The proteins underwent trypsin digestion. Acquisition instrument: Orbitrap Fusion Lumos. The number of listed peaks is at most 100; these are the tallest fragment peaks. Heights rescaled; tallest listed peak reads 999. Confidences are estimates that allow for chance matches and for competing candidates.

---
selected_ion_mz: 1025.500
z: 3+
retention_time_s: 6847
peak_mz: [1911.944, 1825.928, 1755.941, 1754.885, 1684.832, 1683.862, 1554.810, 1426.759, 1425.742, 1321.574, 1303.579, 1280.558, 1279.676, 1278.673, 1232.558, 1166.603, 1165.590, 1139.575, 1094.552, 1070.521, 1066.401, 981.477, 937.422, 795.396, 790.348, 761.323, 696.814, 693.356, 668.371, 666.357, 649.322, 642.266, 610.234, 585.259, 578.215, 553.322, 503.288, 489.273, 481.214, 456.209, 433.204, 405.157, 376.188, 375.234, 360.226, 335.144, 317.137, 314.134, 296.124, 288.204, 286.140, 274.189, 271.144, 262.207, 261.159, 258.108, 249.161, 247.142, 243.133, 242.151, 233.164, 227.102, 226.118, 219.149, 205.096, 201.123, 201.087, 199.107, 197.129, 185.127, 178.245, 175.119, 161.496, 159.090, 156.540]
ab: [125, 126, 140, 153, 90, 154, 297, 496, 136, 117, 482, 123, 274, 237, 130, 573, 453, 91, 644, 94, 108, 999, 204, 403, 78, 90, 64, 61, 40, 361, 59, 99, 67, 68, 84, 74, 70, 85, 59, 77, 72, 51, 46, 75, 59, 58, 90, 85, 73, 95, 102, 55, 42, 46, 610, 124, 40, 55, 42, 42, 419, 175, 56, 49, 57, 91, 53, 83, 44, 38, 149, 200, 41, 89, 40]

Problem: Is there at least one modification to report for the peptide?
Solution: No, there is none to report.

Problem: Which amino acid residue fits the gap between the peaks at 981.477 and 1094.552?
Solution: Here the gap is 113.075, a match for leucine or isoleucine (L/I) with its residue mass of 113.084.

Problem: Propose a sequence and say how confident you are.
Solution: IFVEGFEDPESAAEGAFLALWEYQSLR - secure

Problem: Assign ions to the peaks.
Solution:
m/z 981.477: y7+
m/z 1094.552: y8+
m/z 261.159: b2+
m/z 1166.603: y9+ isotope
m/z 1303.579: b12-H2O+
m/z 1165.590: y9+
m/z 233.164: a2+
m/z 795.396: y6+
m/z 666.357: y5+
m/z 1279.676: y10+ isotope
m/z 1278.673: y10+
m/z 937.422: b8+
m/z 175.119: y1+
m/z 227.102: internal PE
m/z 1425.742: y11+
m/z 1232.558: b11-H2O+
m/z 1911.944: y17+
m/z 258.108: internal AEG
m/z 1321.574: b12+
m/z 286.140: internal VEG
m/z 288.204: y2+
m/z 201.123: internal SL
m/z 159.090: imm. W
m/z 489.273: b4+
m/z 314.134: internal PES
m/z 199.107: internal PE-CO
m/z 456.209: internal PESAA
m/z 375.234: y3+
m/z 296.124: internal PES-H2O
m/z 433.204: internal FVEG
m/z 503.288: y4+
m/z 693.356: b6+
m/z 360.226: b3+
m/z 649.322: y5-NH3+
m/z 205.096: internal GF
m/z 247.142: internal FV
m/z 201.087: internal AE
m/z 219.149: internal FV-CO
m/z 185.127: internal LA

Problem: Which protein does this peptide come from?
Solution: Cytosol aminopeptidase (g.22071, A0A1B6F9Z0, Cuerna arida), residues 160 to 186 (shared; other genes: 1).

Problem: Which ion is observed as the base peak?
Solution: At m/z 981.477: y7+, corresponding to the last 7 residues (WEYQSLR), charge 1+.

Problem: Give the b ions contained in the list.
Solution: b2, b3, b4, b6, b8 and b12.

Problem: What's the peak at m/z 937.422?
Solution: It is b8+ at m/z 937.422: the first 8 residues (IFVEGFED), charge 1+.